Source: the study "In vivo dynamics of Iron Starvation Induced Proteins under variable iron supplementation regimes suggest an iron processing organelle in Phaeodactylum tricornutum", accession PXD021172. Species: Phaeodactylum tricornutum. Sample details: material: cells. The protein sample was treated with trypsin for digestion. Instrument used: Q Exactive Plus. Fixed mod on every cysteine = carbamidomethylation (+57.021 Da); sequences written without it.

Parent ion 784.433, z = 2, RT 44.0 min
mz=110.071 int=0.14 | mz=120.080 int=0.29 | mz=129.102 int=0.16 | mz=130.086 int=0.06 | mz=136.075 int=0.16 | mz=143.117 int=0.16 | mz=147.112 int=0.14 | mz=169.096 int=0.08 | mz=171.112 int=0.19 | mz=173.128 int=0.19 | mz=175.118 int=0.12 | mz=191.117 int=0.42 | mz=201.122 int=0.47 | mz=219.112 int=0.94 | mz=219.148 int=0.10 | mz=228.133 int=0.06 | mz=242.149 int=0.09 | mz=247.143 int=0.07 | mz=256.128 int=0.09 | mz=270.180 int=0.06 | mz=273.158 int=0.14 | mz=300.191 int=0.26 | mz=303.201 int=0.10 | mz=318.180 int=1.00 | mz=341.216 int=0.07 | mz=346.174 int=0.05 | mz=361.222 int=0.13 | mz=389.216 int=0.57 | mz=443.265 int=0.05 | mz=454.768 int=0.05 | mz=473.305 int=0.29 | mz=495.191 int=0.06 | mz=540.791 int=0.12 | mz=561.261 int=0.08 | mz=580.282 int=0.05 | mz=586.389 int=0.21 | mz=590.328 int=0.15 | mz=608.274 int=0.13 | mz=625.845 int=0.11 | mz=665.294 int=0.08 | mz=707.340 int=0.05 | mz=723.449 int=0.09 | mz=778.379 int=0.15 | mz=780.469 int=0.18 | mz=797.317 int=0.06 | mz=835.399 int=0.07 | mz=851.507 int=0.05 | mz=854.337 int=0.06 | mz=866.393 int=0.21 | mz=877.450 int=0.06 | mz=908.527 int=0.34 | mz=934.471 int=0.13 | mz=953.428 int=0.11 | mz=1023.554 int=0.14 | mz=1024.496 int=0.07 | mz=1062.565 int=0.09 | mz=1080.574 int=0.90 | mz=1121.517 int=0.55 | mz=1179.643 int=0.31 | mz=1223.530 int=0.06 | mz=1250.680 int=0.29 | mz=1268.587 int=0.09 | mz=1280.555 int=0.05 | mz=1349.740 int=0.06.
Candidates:
1. AFVAVGDGAGHIGLGVK (confidence 0.99)
Modifications: none; Intensity explained: 68%; Order not shown by the fragments: A1-F2, G13-L14, G15-V16
Marked peaks: 110.071 immonium H | 120.080 immonium F | 129.102 y1-H2O | 130.086 y1-NH3 | 143.117 internal VA-CO | 147.112 y1 | 171.112 internal VA | 191.117 a2 | 219.112 b2 | 219.148 internal FV-CO | 228.133 internal AVG | 247.143 internal FV | 270.180 internal VAV | 303.201 y3 | 318.180 b3 | 341.216 internal IGLG | 361.222 a4 | 389.216 b4 | 454.768 y10^2 | 473.305 y5 | 540.791 y12^2 | 586.389 y6 | 590.328 y13^2 | 625.845 y14^2 | 723.449 y7 | 780.469 y8 | 851.507 y9 | 908.527 y10 | 1023.554 y11 | 1062.565 y12-H2O | 1080.574 y12 | 1179.643 y13 | 1250.680 y14 | 1349.740 y15